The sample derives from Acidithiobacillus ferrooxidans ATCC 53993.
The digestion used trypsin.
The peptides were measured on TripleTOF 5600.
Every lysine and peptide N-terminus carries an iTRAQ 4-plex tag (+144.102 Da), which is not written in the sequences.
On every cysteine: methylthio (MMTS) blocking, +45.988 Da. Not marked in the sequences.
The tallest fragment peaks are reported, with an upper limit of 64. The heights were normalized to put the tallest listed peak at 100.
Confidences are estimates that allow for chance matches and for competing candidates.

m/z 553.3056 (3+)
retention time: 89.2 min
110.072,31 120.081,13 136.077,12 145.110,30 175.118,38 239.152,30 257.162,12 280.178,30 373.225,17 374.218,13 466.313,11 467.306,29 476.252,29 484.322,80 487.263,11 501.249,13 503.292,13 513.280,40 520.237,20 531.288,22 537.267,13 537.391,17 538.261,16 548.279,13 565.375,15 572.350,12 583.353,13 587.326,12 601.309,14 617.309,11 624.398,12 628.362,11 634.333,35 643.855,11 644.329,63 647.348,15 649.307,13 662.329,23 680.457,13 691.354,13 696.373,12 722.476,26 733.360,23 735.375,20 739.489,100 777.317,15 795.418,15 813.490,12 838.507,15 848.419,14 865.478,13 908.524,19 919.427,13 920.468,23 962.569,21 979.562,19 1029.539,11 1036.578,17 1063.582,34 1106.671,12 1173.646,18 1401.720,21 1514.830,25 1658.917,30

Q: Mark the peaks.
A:
  739.489 y6
  484.322 y4
  513.280 b4-H2O
  175.118 y1
  634.333 a5
  145.110 cleaved tag
  733.360 b6
  662.329 b5
  531.288 b4
  979.562 y9-NH3
  908.524 y8-NH3
  373.225 b2
  919.427 b8
  503.292 a4
  257.162 y2-NH3
  466.313 y4-H2O

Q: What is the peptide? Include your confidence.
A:
1) LDGTMAADVRPLVR, probability 99%